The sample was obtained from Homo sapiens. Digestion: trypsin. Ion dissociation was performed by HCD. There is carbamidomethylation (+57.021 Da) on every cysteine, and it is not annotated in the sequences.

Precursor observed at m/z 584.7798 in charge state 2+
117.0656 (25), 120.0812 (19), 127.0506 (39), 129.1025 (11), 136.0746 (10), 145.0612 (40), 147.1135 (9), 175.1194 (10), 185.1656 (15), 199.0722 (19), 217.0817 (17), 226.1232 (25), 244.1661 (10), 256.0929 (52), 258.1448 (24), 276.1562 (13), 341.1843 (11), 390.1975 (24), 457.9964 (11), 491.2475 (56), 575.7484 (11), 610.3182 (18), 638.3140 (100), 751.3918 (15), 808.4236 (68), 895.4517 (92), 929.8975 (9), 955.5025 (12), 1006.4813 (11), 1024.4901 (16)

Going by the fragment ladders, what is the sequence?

Neutral precursor mass: 1167.545 Da, from m/z 584.7798 at charge 2+.

Series: y; read from: C-terminus; start: water plus a proton (19.018):
y1 147.1135: +128.0957 = K
y2 276.1562: +129.0427 = a gap consistent with E
y3 390.1975: +114.0413 = N
y4 491.2475: +101.0500 = T
y5 638.3140: +147.0665 = F
y6 751.3918: +113.0778 = L/I
y7 808.4236: +57.0318 = G
y8 895.4517: +87.0281 = S
y9 1024.4901: +129.0384 = E
What is left from the last y ion to MH+: 144.06 = maybe G + S; order not shown

That gives (144.06 Da)ESGLFTN(129.0427 Da)K; these steps do not settle the rest. Any L could be I.

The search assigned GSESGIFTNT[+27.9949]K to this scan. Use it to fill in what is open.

Gap 144.06 -> GS (144.053)
Gap 129.0427 -> T[+27.9949] (129.043)
Total: 1167.541 Da calculated, 1167.545 Da from the precursor.

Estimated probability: 0.90
Peak labels: 117.0656 a2+, 120.0812 imm F, 127.0506 b2-H2O+, 129.1025 y1-H2O+, 145.0612 b2+, 147.1135 y1+, 199.0722 int. SE-H2O, 217.0817 int. SE, 256.0929 b3-H2O+, 258.1448 y2-H2O+, 276.1562 y2+, 390.1975 y3+, 491.2475 y4+, 638.3140 y5+, 751.3918 y6+, 808.4236 y7+, 895.4517 y8+, 1006.4813 y9-H2O+, 1024.4901 y9+